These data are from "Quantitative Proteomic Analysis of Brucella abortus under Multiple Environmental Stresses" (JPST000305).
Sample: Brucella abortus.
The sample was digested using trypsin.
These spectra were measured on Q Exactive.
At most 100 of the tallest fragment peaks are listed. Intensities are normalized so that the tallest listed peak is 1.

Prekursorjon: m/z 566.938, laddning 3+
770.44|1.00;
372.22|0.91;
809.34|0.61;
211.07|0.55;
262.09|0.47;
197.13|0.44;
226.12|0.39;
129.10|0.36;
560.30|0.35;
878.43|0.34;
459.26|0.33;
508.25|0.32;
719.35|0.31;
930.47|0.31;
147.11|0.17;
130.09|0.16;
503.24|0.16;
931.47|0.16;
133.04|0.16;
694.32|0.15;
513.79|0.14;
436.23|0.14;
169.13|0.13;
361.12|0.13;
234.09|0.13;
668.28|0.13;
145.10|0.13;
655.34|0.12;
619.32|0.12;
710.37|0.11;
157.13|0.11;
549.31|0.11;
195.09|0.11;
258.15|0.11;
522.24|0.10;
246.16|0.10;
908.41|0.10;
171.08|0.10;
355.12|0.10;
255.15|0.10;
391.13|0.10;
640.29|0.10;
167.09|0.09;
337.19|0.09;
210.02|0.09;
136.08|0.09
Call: TC(cam)EALGHC(cam)PITSPQK
How sure: almost certain
Molecular formula: C70H115N21O24S2 | Matched intensity: 55% | Cleavages seen: 9 of 14 | Source protein: Uncharacterized protein (BruAb2_0728, Q577Q0) | Location: 27-41 | Species: Brucella abortus | Neutral mass: 1697.792 Da | Order not shown by the fragments: T1-C2, L5-H7, P9-I10, P13-Q14
Peak identities: 770.44 y7, 372.22 y3, 262.09 b2, 226.12 internal PQ, 129.10 y1-H2O, 560.30 y5, 459.26 y4, 719.35 y13++, 930.47 y8, 147.11 y1, 130.09 y1-NH3, 133.04 imm(C(cam)), 361.12 internal C(cam)EA, 234.09 a2, 619.32 y11++, 195.09 internal GH, 258.15 y2-NH3, 355.12 internal GHC(cam), 391.13 b3, 167.09 internal GH-CO